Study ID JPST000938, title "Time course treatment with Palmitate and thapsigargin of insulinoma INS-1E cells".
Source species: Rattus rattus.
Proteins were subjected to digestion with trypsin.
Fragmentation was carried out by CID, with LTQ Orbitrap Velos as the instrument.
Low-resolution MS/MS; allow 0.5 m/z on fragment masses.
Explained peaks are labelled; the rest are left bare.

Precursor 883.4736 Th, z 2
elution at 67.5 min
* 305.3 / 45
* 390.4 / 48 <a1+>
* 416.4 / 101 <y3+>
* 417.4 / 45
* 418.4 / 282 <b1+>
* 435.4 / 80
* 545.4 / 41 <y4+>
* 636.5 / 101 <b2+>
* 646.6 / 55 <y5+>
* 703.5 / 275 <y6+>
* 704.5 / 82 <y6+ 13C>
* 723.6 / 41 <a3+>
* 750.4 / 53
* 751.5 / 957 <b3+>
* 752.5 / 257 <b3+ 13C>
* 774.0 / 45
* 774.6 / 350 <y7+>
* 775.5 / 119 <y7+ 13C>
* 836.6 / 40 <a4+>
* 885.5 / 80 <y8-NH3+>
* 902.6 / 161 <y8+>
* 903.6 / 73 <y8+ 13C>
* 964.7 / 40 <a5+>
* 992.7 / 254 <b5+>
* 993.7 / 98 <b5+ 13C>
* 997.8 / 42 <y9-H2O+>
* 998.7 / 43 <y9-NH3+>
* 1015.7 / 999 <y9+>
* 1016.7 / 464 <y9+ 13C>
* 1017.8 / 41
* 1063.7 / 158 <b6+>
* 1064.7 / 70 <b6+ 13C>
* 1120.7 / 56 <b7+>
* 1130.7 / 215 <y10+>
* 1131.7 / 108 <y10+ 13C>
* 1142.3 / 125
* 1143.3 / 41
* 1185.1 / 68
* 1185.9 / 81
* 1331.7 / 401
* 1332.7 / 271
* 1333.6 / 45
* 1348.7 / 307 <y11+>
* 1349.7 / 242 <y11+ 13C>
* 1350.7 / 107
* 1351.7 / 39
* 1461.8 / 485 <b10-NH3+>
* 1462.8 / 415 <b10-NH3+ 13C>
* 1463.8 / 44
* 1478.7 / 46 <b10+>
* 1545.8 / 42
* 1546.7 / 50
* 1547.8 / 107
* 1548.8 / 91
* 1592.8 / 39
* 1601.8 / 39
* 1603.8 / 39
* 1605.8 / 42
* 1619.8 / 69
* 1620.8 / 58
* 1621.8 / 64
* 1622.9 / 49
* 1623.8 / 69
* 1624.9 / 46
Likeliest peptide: (+304.21)-IW(+31.99)DLQAGTEQLR (prob. 0.90)
Precursor mass error: +0.8 ppm; Matched intensity: 75%; Measured neutral mass: 1764.933 Da; Order not shown by the fragments: L11-R12